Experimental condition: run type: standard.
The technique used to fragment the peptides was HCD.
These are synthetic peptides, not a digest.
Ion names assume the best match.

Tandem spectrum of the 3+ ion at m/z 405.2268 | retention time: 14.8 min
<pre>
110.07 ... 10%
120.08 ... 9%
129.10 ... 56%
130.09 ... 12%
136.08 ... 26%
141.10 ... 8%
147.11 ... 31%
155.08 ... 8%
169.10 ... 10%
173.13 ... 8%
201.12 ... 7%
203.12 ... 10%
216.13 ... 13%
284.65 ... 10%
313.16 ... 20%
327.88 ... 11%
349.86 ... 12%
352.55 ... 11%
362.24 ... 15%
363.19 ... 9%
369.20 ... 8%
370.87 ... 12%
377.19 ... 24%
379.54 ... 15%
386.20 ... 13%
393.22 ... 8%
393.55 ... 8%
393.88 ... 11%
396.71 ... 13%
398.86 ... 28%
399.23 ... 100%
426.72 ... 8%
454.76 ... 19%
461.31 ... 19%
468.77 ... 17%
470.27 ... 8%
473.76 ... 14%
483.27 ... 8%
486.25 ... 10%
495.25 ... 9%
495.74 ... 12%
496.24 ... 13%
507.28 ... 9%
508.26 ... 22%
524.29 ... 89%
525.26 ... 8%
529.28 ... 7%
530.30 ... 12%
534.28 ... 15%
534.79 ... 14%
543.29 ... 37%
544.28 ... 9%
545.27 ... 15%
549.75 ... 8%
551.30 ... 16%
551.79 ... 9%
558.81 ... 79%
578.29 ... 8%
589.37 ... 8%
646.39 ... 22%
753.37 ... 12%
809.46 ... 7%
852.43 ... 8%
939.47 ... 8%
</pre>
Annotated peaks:
y1 147.11
y3 362.24
y4 461.31
y5 589.37
y6 646.39
y7 809.46
y8²⁺ 473.76
y9²⁺ 530.30
y10²⁺ 558.81
b2 155.08
b4²⁺ 203.12
b5²⁺ 284.65
b6²⁺ 313.16
b7 753.37
b7²⁺ 377.19
b8 852.43
b8²⁺ 426.72
b9 939.47
b10²⁺ 534.28
y1-H2O 129.10
y1-NH3 130.09
y7-NH3²⁺ 396.71
parent-H2O³⁺ 399.23
internal SK 216.13
imm(H) 110.07
imm(Y) 136.08
Proposed sequence: PGIHYGQVSKK
Est. probability: 99%
Close rivals: none
Formula: C55H88N16O15 | Precursor mass error: -2.4 ppm | Share of listed intensity explained: 51% | Bond coverage: 10 of 10